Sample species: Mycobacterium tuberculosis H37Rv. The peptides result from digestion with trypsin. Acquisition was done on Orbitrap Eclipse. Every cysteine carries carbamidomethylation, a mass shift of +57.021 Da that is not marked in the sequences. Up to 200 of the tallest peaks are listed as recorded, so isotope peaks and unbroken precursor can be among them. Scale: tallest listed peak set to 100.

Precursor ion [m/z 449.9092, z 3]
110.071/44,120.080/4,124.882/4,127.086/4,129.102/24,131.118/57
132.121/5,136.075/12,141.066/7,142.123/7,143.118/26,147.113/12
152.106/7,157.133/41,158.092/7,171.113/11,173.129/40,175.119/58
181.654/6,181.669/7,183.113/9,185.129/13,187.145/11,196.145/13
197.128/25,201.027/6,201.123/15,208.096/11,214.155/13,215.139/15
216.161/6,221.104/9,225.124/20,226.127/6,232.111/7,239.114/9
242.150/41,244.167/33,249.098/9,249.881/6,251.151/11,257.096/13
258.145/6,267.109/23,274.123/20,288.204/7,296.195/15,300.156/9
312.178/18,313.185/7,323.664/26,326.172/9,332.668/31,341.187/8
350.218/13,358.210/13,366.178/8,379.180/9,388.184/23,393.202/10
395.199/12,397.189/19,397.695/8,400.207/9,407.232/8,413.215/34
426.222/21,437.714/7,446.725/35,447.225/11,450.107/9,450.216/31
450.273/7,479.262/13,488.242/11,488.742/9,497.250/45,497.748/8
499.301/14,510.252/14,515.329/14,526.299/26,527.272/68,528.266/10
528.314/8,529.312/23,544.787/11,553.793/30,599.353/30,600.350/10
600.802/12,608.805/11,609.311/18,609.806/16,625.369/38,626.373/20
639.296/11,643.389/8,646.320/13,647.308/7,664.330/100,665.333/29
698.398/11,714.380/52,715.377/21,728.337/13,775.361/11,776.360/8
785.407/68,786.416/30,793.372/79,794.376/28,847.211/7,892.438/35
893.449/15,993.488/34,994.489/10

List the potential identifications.
LQLTVEHTNHR
Certainty: 99%
Runners-up: none found

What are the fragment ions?
110.071 = H immonium, 158.092 = y1-NH3, 173.129 = internal TV-CO, 175.119 = y1, 183.113 = internal TV-H2O, 187.145 = internal LT-CO, 197.128 = internal LT-H2O, 201.123 = internal TV, 214.155 = a2, 215.139 = internal LT, 221.104 = internal HT-H2O, 225.124 = b2-NH3, 226.127 = b2-NH3 isotope, 239.114 = internal HT, 242.150 = b2, 249.098 = internal EH-H2O, 267.109 = internal EH, 312.178 = y2, 323.664 = y5-H2O++, 332.668 = y5++, 366.178 = internal VEH, 388.184 = y6-H2O++, 397.189 = y6++, 426.222 = y3, 437.714 = y7-H2O++, 446.725 = y7++, 447.225 = y7++ isotope, 488.242 = y8-H2O++, 488.742 = y8-H2O++ isotope, 497.250 = y8++, 497.748 = y8++ isotope, 527.272 = y4, 544.787 = y9-H2O++, 553.793 = y9++, 609.311 = y10-NH3++, 646.320 = y5-H2O, 647.308 = y5-NH3, 664.330 = y5, 665.333 = y5 isotope, 775.361 = y6-H2O, 776.360 = y6-H2O isotope, 793.372 = y6, 794.376 = y6 isotope, 892.438 = y7, 893.449 = y7 isotope, 993.488 = y8, 994.489 = y8 isotope
Probably co-isolated: LADAGLNPK, 2+, precursor 449.75. Ions: 147.113 = y1, 185.129 = b2, 244.167 = y2, 300.156 = b3, 358.210 = y3, 528.314 = y5, 599.353 = y6, 714.380 = y7